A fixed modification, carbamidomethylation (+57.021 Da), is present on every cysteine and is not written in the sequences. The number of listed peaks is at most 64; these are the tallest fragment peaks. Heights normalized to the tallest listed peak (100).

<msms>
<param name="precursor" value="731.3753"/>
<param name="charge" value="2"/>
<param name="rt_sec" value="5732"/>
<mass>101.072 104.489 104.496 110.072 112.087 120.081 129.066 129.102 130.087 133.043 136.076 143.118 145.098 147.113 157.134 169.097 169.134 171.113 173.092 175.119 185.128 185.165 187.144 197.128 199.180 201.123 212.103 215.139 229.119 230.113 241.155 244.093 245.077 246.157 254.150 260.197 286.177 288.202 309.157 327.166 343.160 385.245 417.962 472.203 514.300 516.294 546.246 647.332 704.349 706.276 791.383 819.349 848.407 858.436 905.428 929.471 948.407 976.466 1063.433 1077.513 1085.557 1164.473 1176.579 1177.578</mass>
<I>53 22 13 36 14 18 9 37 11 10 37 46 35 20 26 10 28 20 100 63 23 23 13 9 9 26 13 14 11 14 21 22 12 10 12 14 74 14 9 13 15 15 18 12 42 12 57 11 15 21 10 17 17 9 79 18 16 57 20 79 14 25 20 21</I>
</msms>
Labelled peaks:
ion	m/z
Imm-R-NH3	112.087
a2	145.098
b2	173.092
y1	175.119
int(TAG-H2O)	212.103
int(TAG)	230.113
y2	246.157
b3	286.177
b4	385.245
y6	516.294
y7	647.332
y8	704.349
y9	791.383
y10	848.407
y11	905.428
y12	976.466
y13	1077.513
y14	1176.579
y14 iso1	1177.578
Best match: TAIVTAGGSGMGAAAAR [0.99]
Modifications: none
Elemental formula: C59H104N20O21S
Precursor mass error: -3.1 ppm
Bonds covered: 12 of 16
Organism: Bordetella bronchiseptica
Stretches of unproven order: T1-A2, G12-A15

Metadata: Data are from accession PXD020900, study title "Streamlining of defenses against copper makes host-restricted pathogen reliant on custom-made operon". The origin of the sample is Bordetella bronchiseptica. The sample: material: cells; medium: Stainer-Scholte medium. The enzyme used for digestion was trypsin. The spectra were recorded on Q Exactive.